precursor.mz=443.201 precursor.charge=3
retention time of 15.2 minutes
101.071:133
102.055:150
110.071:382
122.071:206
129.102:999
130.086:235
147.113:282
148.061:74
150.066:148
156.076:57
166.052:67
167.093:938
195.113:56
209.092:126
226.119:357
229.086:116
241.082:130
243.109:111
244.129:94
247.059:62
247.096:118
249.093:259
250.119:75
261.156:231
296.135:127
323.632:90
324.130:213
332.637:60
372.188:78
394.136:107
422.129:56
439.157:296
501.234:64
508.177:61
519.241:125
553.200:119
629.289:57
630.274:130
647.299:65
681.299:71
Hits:
1) (cam)-HEDNKQEENK [0.55]
2) H(cam)EDNKQEENK [0.15]
Too few site-determining ions to place the modification firmly.
Measured neutral mass: 1326.581 Da
Peak assignments (first sequence):
101.071:133 = Imm-Q
102.055:150 = Imm-E
110.071:382 = Imm-H
122.071:206 = ?
129.102:999 = y1-H2O
130.086:235 = y1-NH3
147.113:282 = y1
148.061:74 = ?
150.066:148 = ?
156.076:57 = ?
166.052:67 = ?
167.093:938 = a1
195.113:56 = ?
209.092:126 = ?
226.119:357 = ?
229.086:116 = ?
241.082:130 = ?
243.109:111 = ?
244.129:94 = y2-NH3
247.059:62 = ?
247.096:118 = ?
249.093:259 = ?
250.119:75 = ?
261.156:231 = y2
296.135:127 = a2
323.632:90 = ?
324.130:213 = b2
332.637:60 = b5-NH3^2
372.188:78 = y3-H2O
394.136:107 = ?
422.129:56 = ?
439.157:296 = b3
501.234:64 = y4-H2O
508.177:61 = ?
519.241:125 = y4
553.200:119 = b4
629.289:57 = y5-H2O
630.274:130 = y5-NH3
647.299:65 = y5
681.299:71 = b5

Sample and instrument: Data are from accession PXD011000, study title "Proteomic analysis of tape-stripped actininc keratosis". The origin of the sample is Homo sapiens. The sample: material: skin stratum corneum (tape strip); clinical group: actinic keratosis lesion. Proteins were cut into peptides with trypsin. Fragmentation was carried out by HCD, with Q Exactive as the instrument.